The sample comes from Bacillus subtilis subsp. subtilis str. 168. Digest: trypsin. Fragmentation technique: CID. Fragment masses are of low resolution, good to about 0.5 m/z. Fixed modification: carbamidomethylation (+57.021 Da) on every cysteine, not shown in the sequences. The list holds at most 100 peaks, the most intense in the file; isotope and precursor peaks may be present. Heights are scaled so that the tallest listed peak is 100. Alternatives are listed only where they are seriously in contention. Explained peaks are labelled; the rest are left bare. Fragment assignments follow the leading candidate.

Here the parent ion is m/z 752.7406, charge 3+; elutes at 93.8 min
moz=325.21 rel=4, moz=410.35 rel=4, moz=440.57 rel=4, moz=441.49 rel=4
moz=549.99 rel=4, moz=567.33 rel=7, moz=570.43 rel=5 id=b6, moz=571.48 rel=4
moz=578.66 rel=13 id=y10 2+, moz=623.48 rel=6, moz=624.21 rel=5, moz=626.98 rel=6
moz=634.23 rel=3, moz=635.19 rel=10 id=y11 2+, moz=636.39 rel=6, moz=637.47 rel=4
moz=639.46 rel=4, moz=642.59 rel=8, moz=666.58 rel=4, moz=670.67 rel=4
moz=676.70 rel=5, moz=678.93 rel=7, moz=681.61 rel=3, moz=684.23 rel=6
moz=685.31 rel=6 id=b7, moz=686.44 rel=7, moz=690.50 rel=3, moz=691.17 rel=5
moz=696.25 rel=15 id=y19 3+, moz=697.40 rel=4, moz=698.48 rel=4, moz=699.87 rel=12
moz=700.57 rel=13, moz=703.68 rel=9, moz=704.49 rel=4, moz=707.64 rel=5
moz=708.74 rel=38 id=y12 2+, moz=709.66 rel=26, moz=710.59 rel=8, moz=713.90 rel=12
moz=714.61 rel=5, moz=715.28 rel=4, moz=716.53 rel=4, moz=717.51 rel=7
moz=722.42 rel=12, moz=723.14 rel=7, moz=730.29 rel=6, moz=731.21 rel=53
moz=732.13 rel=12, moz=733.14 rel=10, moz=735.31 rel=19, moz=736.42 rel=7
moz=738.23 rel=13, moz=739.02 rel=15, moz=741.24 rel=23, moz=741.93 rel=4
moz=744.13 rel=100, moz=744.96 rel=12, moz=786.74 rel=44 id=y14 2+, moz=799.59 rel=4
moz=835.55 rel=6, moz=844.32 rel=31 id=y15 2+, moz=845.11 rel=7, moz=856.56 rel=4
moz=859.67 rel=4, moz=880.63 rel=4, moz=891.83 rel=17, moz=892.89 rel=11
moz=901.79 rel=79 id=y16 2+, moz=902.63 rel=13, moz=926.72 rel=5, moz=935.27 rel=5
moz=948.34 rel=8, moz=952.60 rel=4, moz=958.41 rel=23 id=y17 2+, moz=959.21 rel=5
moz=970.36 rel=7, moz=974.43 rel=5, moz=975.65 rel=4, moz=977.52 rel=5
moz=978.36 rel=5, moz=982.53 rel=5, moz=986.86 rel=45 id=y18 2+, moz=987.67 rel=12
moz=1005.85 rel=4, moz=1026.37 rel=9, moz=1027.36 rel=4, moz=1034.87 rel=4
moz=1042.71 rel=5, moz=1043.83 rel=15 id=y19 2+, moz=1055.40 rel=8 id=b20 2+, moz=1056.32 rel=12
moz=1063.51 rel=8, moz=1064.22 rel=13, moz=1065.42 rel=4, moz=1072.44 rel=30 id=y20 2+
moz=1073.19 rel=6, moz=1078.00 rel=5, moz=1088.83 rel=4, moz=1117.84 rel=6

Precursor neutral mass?
2255.200 Da, found by subtracting 1.00728 from the m/z and multiplying the difference by 3.

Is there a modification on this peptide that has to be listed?
None.

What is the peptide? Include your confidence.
{"IGNGLDDGVFLGPVIREDNKK": "99%"}

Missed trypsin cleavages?
Cleavage did not occur after R16 and K20; the total is 2.